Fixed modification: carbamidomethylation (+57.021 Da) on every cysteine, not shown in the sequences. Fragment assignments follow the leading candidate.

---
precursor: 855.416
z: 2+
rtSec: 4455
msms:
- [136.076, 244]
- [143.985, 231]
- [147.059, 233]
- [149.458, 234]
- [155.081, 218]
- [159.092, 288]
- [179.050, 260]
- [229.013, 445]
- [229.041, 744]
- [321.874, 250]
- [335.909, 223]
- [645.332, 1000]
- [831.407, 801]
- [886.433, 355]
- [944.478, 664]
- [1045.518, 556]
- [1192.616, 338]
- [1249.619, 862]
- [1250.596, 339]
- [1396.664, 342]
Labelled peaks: y6 at 645.332; y8 at 831.407; y9 at 944.478; y10 at 1045.518; y11 at 1192.616; y12 at 1249.619; y13 at 1396.664
Shortlist:
  GAQGFGFTIADSPTGQR 90%
Modified residues: none
Formula: C74H112N22O25
Monoisotopic mass: 1708.8169 Da
Explained intensity: 53%
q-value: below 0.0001
Source protein: Membrane-associated guanylate kinase, WW and PDZ domain-containing protein 2 (MAGI2, Q86UL8)
Order not shown by the fragments: G1-G4, A10-D11, S12-R17

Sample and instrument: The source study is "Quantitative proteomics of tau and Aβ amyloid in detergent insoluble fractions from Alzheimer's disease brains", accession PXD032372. Source organism: Homo sapiens. The sample: material: frontal cortex; clinical group: Alzheimer's disease. Cleavage enzyme: trypsin. These are HCD spectra acquired on Orbitrap Eclipse.